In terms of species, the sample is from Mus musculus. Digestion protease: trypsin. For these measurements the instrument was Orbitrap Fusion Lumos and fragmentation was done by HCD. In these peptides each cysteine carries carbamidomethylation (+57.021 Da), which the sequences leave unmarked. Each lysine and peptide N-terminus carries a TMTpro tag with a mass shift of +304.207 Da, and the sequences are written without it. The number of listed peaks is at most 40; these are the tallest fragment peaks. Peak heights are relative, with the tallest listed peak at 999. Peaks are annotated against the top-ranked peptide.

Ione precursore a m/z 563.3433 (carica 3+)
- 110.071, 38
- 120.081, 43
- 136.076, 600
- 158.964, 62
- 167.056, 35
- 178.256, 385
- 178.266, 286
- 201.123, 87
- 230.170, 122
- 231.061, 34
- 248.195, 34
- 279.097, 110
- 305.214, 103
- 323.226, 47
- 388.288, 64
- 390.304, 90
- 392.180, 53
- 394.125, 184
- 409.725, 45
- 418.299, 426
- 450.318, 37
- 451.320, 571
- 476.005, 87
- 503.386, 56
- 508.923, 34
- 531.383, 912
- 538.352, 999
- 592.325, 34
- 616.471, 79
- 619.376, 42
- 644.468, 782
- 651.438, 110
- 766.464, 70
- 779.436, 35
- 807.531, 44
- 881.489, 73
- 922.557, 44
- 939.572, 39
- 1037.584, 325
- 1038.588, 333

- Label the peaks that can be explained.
  Imm-Y (136.076); internal LS (201.123); internal DD (231.061); internal YD (279.097); whole tag (305.214); a1 (390.304); internal IYD (392.180); internal YDD (394.125); b1 (418.299); y1 (451.320); a2 (503.386); b2 (531.383); y2 (538.352); a3 (616.471); b3 (644.468); y3 (651.438); y4 (766.464); b4 (807.531); y5 (881.489); b5 (922.557); b6 (1037.584); b6 13C (1038.588)

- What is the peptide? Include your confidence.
  LIIYDDLSK
Estimated confidence: very high, 99%

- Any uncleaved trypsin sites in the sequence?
  Missed sites: 0.

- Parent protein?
  ATP synthase F(1) complex subunit alpha, mitochondrial (Atp5f1a, Q03265), residues 308 to 316 (other genes whose proteins hold it: 1).